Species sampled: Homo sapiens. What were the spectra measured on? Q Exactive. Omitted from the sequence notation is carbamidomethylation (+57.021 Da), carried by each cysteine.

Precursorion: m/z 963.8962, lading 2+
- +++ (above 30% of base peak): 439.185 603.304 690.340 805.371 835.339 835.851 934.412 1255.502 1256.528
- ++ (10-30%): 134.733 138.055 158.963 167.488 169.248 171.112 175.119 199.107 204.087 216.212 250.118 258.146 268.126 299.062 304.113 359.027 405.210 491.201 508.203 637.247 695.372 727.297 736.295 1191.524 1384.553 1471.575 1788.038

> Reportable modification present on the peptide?
Yes. On the peptide: oxidation on M9.

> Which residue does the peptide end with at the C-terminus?
Arginine (R).

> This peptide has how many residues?
17 residues long.

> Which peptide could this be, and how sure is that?
QEPTSESSM(ox)EDSPTTER
Reliability: firm

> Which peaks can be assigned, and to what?
1255.502 [y11+], 835.339 [y15++], 603.304 [y5+], 690.340 [y6+], 439.185 [b4-NH3+], 835.851 [y15++ isotope], 934.412 [y8+], 805.371 [y7+], 171.112 [internal PT-CO], 175.119 [y1+], 405.210 [y3+], 1471.575 [y13+], 199.107 [internal PT], 1384.553 [y12+], 1191.524 [y11-CH4SO+], 736.295 [y13++], 727.297 [y13-H2O++], 304.113 [internal SES]

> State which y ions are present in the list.
y1, y3, y5, y6, y7, y8, y11, y12, y13 and y15.

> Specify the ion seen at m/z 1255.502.
It is y11+ at m/z 1255.502: the last 11 residues (SSMEDSPTTER), charge 1+.